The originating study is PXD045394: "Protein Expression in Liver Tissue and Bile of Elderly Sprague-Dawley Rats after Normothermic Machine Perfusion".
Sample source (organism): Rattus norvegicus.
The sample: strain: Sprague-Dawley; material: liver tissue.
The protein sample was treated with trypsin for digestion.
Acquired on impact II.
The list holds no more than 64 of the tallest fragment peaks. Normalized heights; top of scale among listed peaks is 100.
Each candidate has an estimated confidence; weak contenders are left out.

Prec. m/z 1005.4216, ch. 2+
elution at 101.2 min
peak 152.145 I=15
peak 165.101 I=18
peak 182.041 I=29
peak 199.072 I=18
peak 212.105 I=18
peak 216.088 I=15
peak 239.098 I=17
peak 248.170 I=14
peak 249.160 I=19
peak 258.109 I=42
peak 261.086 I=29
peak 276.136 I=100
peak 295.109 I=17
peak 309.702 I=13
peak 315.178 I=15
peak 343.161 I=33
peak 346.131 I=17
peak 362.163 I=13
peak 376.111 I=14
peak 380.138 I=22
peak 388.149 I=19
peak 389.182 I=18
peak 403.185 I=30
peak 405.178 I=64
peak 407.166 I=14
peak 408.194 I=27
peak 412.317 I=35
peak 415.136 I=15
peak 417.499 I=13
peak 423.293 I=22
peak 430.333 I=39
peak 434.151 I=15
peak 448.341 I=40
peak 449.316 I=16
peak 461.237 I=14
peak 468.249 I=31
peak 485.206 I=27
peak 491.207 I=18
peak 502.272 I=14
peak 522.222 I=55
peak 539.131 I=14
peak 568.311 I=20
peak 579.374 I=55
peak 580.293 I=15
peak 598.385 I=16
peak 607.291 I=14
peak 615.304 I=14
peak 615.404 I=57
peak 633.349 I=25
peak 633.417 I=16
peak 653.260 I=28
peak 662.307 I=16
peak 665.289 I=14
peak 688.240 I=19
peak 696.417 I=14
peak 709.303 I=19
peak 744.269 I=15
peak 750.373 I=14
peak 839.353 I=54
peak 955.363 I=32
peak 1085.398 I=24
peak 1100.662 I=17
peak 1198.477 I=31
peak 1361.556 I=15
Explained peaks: y4 522.222 | y5 +M 653.260 | y6 +W 839.353 | y8 +MD 1085.398 | y9 +I 1198.477 | y10 +Y 1361.556 | b2 +FQ 276.136 | b3 +E 405.178 | y3-H2O 389.182 | b3-NH3 388.149 | internal-MLY 408.194
Interpretation: FQEMLYIMDWMDEMK (very strong, 99%)
Formula: C90H132N18O26S4
Calculated mass: 2008.8443 Da
Error: -7.8 ppm
Intensity explained: 28%
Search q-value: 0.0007
Protein match: Spectrin beta chain (Sptbn1, A6JQC5)
Taxon: Rattus norvegicus
Neutral mass: 2008.829 Da
Peptide ends: one end was not made by the enzyme